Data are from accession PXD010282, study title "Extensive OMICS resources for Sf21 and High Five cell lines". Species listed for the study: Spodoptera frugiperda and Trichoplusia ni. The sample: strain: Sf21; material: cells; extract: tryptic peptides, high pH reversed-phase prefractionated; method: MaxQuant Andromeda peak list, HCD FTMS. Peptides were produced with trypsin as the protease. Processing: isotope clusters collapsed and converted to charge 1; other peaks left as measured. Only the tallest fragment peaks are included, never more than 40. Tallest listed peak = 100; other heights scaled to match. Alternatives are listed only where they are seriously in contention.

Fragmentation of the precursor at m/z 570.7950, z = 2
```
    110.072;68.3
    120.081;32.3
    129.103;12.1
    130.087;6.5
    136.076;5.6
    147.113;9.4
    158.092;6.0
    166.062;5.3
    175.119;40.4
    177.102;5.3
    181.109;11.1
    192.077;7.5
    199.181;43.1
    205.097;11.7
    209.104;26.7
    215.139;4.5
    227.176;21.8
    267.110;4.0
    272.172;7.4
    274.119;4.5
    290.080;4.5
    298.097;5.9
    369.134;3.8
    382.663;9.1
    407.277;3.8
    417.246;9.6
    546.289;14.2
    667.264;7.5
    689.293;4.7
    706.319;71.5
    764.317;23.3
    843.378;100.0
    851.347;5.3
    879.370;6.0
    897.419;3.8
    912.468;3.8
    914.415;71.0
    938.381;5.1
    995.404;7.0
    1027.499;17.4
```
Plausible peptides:
#1 LLAHC(cam)ELER (99%)
Mods: carbamidomethylation on C5 | Calculated monoisotopic mass: 1139.5757 Da | Bonds covered: 7 of 8 | Protein: Talin-1 (LOC118280010, A0A9R0F135) | Protein positions: 804-812 | Residues whose order the peaks leave open: L7-E8
Ions assigned: 843.38 y6, 706.32 y5, 914.42 y7, 110.07 H immonium, 199.18 a2, 175.12 y1, 209.10 int AH, 227.18 b2, 1027.50 y8, 546.29 y4, 181.11 int AH-CO, 417.25 y3, 158.09 y1-NH3, 298.10 int HC(cam), 689.29 y5-NH3, 290.08 int C(cam)E, 369.13 int AHC(cam)